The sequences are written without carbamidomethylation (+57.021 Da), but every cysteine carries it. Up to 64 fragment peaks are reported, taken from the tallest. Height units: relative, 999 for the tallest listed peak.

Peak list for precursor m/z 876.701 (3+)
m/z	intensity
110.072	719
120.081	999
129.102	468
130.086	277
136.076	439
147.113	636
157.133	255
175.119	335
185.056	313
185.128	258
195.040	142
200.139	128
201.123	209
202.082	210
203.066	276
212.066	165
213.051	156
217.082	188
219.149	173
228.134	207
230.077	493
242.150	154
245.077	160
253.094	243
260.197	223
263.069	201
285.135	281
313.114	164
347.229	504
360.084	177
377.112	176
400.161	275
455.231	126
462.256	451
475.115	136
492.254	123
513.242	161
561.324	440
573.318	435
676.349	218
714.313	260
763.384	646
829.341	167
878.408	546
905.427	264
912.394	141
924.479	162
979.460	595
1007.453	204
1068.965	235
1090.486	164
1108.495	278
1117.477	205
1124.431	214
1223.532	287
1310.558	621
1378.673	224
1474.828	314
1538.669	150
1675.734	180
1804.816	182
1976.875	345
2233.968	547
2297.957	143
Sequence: DNM[Oxidation]DSNIFHDISDETDSDVDSIK [confident, 99%]
Modified residues: oxidation on M3 | Molecular formula: C106H162N28O48S | Bonds covered: 16 of 22 | Precursor neutral mass: 2627.081 Da
What each peak is: {"120.081": "imm. F", "110.072": "imm. H", "763.384": "y7", "147.113": "y1", "1310.558": "y12", "979.460": "y9", "2233.968": "y20-H2O", "878.408": "y8", "347.229": "y3", "230.077": "b2", "129.102": "y1-H2O", "462.256": "y4", "561.324": "y5", "185.056": "int DS-H2O", "1223.532": "y11", "285.135": "int FH", "1108.495": "y10", "130.086": "y1-NH3", "203.066": "int DS", "400.161": "int FHD", "253.094": "int HD", "260.197": "y2", "676.349": "y6", "202.082": "a2", "201.123": "int IS", "228.134": "int NI", "263.069": "int M[Oxidation]D", "217.082": "int TD", "1675.734": "y15", "360.084": "b3-NH3", "377.112": "b3", "212.066": "b2-H2O", "1090.486": "y10-H2O", "313.114": "b3-CH4SO", "513.242": "int IFHD", "245.077": "int DE", "213.051": "b2-NH3", "1538.669": "y14", "475.115": "b4-NH3", "200.139": "int NI-CO"}

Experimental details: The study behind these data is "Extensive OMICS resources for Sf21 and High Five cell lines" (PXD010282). Species listed for the study: Spodoptera frugiperda and Trichoplusia ni. Proteolysis: trypsin. Charge deconvolution was applied to those fragments whose charge was readable.